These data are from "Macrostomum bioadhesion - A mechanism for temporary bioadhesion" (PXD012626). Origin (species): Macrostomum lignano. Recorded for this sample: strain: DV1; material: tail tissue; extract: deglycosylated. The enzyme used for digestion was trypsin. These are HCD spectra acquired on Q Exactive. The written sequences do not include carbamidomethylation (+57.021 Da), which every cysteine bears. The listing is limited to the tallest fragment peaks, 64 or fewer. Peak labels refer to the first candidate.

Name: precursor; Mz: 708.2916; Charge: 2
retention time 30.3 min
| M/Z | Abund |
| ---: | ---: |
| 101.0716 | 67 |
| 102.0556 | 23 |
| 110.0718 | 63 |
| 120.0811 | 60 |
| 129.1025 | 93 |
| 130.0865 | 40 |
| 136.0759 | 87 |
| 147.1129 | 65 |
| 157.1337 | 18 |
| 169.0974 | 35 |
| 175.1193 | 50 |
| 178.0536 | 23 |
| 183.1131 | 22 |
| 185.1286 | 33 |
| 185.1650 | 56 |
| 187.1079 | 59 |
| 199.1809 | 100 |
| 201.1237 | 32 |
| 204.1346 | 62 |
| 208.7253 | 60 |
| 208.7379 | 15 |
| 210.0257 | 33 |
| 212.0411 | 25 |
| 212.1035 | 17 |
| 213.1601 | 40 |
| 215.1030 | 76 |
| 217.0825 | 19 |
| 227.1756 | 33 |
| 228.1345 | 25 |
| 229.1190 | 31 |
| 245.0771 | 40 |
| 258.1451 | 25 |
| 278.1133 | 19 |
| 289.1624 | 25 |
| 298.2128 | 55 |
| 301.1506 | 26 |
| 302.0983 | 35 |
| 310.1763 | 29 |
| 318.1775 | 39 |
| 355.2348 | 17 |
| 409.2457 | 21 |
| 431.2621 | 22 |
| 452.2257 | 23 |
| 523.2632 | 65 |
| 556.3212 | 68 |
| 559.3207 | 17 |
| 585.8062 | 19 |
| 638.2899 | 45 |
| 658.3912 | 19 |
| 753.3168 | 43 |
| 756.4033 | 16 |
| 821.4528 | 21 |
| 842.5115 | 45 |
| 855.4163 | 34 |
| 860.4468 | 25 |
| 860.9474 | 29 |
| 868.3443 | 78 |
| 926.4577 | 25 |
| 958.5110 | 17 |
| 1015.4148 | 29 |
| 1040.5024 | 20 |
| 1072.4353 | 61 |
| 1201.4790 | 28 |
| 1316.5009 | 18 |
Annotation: [(102.0556, "immonium E"), (120.0811, "immonium F"), (136.0759, "immonium Y"), (175.1193, "y1"), (187.1079, "a2"), (215.1030, "b2"), (289.1624, "y2"), (302.0983, "internal DEG"), (452.2257, "y3"), (523.2632, "y4"), (638.2899, "y5"), (753.3168, "y6"), (868.3443, "y7"), (1015.4148, "y8"), (1072.4353, "y9"), (1201.4790, "y10"), (1316.5009, "y11")]
Peptide candidates:
#1 VDEGFDDDAYNR (99%)
PTMs: none
Molecular formula: C59H82N16O25
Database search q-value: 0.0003
Measured neutral mass: 1414.569 Da